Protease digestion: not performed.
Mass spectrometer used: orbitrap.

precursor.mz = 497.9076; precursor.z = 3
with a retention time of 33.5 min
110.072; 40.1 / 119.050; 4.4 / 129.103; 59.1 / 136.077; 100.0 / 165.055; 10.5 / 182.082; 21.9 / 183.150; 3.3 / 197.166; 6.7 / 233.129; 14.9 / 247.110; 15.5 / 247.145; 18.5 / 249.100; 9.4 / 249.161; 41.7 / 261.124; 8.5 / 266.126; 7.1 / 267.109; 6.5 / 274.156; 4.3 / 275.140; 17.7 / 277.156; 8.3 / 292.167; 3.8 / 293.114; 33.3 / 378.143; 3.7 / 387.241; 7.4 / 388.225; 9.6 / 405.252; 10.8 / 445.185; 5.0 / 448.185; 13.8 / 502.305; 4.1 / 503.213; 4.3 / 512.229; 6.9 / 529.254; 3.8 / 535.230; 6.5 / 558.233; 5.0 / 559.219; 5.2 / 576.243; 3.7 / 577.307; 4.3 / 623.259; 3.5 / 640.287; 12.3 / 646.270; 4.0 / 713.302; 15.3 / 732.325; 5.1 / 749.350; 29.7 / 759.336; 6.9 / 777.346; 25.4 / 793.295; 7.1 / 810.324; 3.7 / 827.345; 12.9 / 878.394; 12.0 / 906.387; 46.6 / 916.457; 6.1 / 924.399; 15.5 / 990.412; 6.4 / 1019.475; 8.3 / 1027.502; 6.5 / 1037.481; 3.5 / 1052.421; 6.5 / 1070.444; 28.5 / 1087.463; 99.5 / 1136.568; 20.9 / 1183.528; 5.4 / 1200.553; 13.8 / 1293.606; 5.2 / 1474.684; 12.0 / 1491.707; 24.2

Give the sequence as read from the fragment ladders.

The precursor ion at m/z 497.9076 carries charge 3+, so its neutral mass is 1490.701 Da.

y series, read from the C-terminus, starting from water plus a proton (19.018):
y1 182.082: +163.064 = Y
y3 448.185: +266.103 = possibly E + H (order not shown)
y4 576.243: +128.058 = Q
y5 713.302: +137.059 = H
y6 827.345: +114.043 = N
y7 990.412: +163.067 = Y
y8 1087.463: +97.051 = P
y9 1200.553: +113.090 = L/I
Going from the last y ion to the whole peptide (MH+): 291.16 = possibly K + Y (order not shown)

Here is the b series, read from the N-terminus and starting from a proton (1.007):
b2 292.167: +291.160 = possibly K + Y (order not shown)
b3 405.252: +113.085 = L/I
b4 502.305: +97.053 = P

From these steps alone: [291.160]LPYNHQ[266.103]Y. L stands for leucine or isoleucine, which have the same mass.

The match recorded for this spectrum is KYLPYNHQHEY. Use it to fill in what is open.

291.160 Da is KY, whose residues add up to 291.158.
266.103 Da is HE, whose residues add up to 266.102.
Peptide mass: 1490.694 Da (calculated).

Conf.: 99%
Marked peaks: 136.077: imm Y | 1087.463: y8+ | 249.161: int YL-CO | 110.072: imm H | 293.114: y2-H2O+ | 1070.444: y8-NH3+ | 777.346: int PYNHQH | 1491.707: parent+ | 182.082: y1+ | 275.140: b2-NH3+ | 713.302: y5+ | 233.129: int PY-CO | 1200.553: y9+ | 448.185: y3+ | 827.345: y6+ | 640.287: int PYNHQ | 405.252: b3+ | 388.225: b3-NH3+ | 249.100: int HE-H2O | 261.124: int PY | 277.156: int YL | 387.241: b3-H2O+ | 266.126: int HQ | 512.229: int PYNH | 535.230: y8-H2O++ | 1027.502: b8-NH3+ | 267.109: int HE | 990.412: y7+ | 1183.528: y9-NH3+ | 1293.606: b10-NH3+ | 559.219: y4-NH3+ | 558.233: y4-H2O+ | 274.156: b2-H2O+ | 502.305: b4+ | 292.167: b2+ | 576.243: y4+ | 810.324: y6-NH3+